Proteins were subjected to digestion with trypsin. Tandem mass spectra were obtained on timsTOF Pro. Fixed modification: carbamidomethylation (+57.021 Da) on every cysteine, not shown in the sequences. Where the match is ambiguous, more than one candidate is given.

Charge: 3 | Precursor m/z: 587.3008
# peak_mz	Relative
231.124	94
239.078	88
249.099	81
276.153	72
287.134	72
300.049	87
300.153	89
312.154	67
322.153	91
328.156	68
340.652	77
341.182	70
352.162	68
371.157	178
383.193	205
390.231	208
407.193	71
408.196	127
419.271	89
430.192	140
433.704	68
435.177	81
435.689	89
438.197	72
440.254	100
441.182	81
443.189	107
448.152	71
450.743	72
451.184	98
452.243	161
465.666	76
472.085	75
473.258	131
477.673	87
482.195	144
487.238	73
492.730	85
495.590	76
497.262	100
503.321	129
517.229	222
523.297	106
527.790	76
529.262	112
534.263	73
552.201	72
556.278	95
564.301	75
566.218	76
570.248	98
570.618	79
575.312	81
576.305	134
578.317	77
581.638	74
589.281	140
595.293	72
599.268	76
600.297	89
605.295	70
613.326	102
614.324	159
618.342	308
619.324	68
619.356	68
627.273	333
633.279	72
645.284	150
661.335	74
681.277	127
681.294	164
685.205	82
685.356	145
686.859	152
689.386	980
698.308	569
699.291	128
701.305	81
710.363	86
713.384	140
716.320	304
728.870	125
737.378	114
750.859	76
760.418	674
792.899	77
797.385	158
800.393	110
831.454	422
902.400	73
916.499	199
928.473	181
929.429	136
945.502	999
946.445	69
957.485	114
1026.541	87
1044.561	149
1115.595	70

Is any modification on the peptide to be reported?
The answer is no.

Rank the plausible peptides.
QSATEQAVNAAADLKDK [very strong, 99%]

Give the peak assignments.
mz,ion
945.502,y9+
689.386,y6+
760.418,y7+
698.308,b7-H2O+
831.454,y8+
627.273,b6-H2O+
618.342,y5+
716.320,b7+
517.229,b5+
390.231,y3+
928.473,y9-NH3+
371.157,b4-NH3+
797.385,b8-H2O+
686.859,y13++
645.284,b6+
1044.561,y10+
430.192,int(ATEQ)
929.429,b9+
473.258,y9++
503.321,y4+
699.291,b7-NH3+
728.870,y14-NH3++
737.378,y14++
613.326,y12-H2O++
300.153,int(ADL)
1026.541,y10-H2O+
287.134,b3+
1115.595,y11+

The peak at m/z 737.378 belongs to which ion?
m/z 737.378 = y14++; the last 14 residues (TEQAVNAAADLKDK), charge 2+.

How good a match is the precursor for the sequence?
The calculated m/z is 587.2989, so the error is +3.3 ppm.

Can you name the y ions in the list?
y3, y4, y5, y6, y7, y8, y9, y10, y11, y13 and y14.

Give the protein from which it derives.
Lea1-C (D4NWE1), residues 21 to 37.